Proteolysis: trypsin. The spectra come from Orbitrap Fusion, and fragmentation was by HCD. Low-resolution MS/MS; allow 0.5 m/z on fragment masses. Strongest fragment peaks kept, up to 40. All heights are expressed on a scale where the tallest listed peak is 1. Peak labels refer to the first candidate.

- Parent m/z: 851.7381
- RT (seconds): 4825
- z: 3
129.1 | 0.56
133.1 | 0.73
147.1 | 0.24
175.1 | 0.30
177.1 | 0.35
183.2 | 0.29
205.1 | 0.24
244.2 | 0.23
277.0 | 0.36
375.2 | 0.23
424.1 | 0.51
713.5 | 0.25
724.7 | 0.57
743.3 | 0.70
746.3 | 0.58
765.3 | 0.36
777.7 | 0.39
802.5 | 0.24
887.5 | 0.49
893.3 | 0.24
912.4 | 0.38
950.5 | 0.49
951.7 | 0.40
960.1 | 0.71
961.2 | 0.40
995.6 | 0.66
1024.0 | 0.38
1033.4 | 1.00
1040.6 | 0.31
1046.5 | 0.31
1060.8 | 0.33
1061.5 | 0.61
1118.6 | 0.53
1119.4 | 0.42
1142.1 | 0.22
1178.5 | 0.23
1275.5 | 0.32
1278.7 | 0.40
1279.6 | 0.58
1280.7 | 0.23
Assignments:
y1 +R 175.1
y3 +VT 375.2
y6 +QFD 765.3
y7 +K 893.3
y8 +G 950.5
y10 +EV 1178.5
y15++ 887.5
y17++ +N(deam)T 995.6
y18++ +M 1060.8
y19++ +D 1118.6
y19+++ 746.3
b2 +FG 205.1
b14++ 802.5
a2 177.1
Possible sequences:
- FGIDMN(deam)TDHTLEEVGKQFDVTR, 90%
Calculated mass: 2552.1853 Da | Mass error: +2.8 ppm | Intensity explained: 31% | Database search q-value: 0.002 | Measured neutral mass: 2552.192 Da